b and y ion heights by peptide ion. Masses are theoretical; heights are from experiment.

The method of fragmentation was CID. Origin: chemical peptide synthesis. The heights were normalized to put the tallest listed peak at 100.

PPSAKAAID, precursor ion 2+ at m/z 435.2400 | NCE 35
134.045	2	y1
195.113	4	b2
247.129	7	y2
282.145	1	b3
312.179	5	b7^2+
353.182	2	b4
368.721	73	b8^2+
386.714	100	y8^2+
389.203	1	y4
481.277	14	b5
517.298	1	y5
552.314	7	b6
588.335	3	y6
623.351	11	b7
675.367	16	y7
736.435	4	b8
772.420	32	y8

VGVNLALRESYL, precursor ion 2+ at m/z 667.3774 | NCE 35
256.166	3	b3
295.165	33	y2
370.208	7	b4
382.197	5	y3
390.716	2	y6^2+
412.261	4	b8^2+
476.782	8	b9^2+
482.777	2	y8^2+
483.293	19	b5
511.240	52	y4
520.298	29	b10^2+
539.798	5	y9^2+
554.330	35	b6
589.332	10	y10^2+
601.830	57	b11^2+
617.843	45	y11^2+
780.425	60	y6
823.515	42	b8
851.462	100	y7
952.557	30	b9
964.546	23	y8
1039.589	83	b10
1078.589	29	y9
1177.658	2	y10
1202.653	10	b11
1234.679	3	y11

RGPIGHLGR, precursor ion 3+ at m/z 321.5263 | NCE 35
156.095	2	b3^2+
175.119	6	y1
214.130	12	b2
232.140	45	y2
241.645	58	y4^2+
270.156	22	y5^2+
309.677	70	b6^2+
311.183	6	b3
345.224	100	y3
366.219	13	b7^2+
375.224	4	y7^2+
394.730	2	b8^2+
403.735	7	y8^2+
424.267	16	b4
481.288	62	b5
482.283	22	y4
539.305	13	y5
618.347	6	b6

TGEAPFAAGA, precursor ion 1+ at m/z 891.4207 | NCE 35
359.156	3	b4
456.209	3	b5
533.272	65	y6
603.277	12	b6
604.309	18	y7
674.314	42	b7
733.352	4	y8
745.352	100	b8
802.373	21	b9

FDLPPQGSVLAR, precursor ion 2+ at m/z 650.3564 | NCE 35
246.156	1	y2
263.103	2	b2
359.240	1	y3
376.187	3	b3
414.240	2	y8^2+
458.309	1	y4
462.767	100	y9^2+
473.239	3	b4
519.309	15	y10^2+
545.341	2	y5
602.362	5	y6
698.351	2	b6
730.421	1	y7
827.473	11	y8
842.404	1	b8
924.526	18	y9
941.473	1	b9
1125.594	1	b11

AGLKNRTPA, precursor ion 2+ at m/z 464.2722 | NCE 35
185.626	1	b4^2+
187.108	30	y2
242.150	12	b3
288.155	7	y3
320.698	3	b6^2+
343.701	35	y6^2+
370.245	4	b4
371.222	18	b7^2+
400.243	41	y7^2+
419.748	65	b8^2+
428.754	96	y8^2+
444.257	29	y4
484.288	4	b5
558.299	100	y5
640.389	11	b6
686.394	30	y6
741.437	39	b7
799.478	2	y7
838.489	2	b8
856.500	3	y8

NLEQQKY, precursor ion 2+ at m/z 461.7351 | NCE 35
182.081	83	y1
228.134	100	b2
310.176	52	y2
357.177	59	b3
371.198	14	b6^2+
404.714	14	y6^2+
438.235	17	y3
485.235	7	b4
566.293	24	y4
613.294	17	b5
695.336	100	y5
741.389	38	b6